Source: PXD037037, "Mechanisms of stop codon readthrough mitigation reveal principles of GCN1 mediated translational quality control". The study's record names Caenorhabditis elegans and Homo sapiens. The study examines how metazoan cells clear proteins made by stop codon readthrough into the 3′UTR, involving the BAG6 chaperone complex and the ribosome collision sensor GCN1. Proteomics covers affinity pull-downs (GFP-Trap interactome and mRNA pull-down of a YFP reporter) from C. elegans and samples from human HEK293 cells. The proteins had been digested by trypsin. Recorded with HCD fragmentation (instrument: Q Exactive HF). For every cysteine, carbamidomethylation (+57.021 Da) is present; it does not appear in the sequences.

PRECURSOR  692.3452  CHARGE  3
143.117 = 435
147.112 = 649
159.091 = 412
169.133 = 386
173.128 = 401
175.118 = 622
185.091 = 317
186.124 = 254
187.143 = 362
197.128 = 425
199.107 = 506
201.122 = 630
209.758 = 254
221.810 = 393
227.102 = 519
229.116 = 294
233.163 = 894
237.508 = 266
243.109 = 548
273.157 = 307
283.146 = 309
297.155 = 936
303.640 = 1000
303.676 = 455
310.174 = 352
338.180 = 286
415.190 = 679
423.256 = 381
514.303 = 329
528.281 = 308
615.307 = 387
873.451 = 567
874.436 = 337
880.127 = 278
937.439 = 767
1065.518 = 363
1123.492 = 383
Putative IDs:
#1 ATNQISPAQVQGYFM[Oxidation]LYK, probable, 90%
PTMs: oxidation on M15 | Calculated monoisotopic mass: 2074.0194 Da | Precursor error: -2.7 ppm | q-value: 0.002 | Protein: Mitochondrial chaperone BCS1 (BCS1L, Q9Y276) | Residues: 387-404 | Protein's organism: Homo sapiens
Annotation:
143.117 = 435 [unknown]
147.112 = 649 [y1]
159.091 = 412 [unknown]
169.133 = 386 [unknown]
173.128 = 401 [unknown]
175.118 = 622 [unknown]
185.091 = 317 [unknown]
186.124 = 254 [unknown]
187.143 = 362 [unknown]
197.128 = 425 [unknown]
199.107 = 506 [unknown]
201.122 = 630 [unknown]
209.758 = 254 [unknown]
221.810 = 393 [unknown]
227.102 = 519 [unknown]
229.116 = 294 [unknown]
233.163 = 894 [unknown]
237.508 = 266 [unknown]
243.109 = 548 [unknown]
273.157 = 307 [unknown]
283.146 = 309 [unknown]
297.155 = 936 [int(PAQ)]
303.640 = 1000 [unknown]
303.676 = 455 [unknown]
310.174 = 352 [y2]
338.180 = 286 [unknown]
415.190 = 679 [b4]
423.256 = 381 [y3]
514.303 = 329 [unknown]
528.281 = 308 [b5]
615.307 = 387 [b6]
873.451 = 567 [y7-CH4SO]
874.436 = 337 [unknown]
880.127 = 278 [unknown]
937.439 = 767 [y7]
1065.518 = 363 [y8]
1123.492 = 383 [unknown]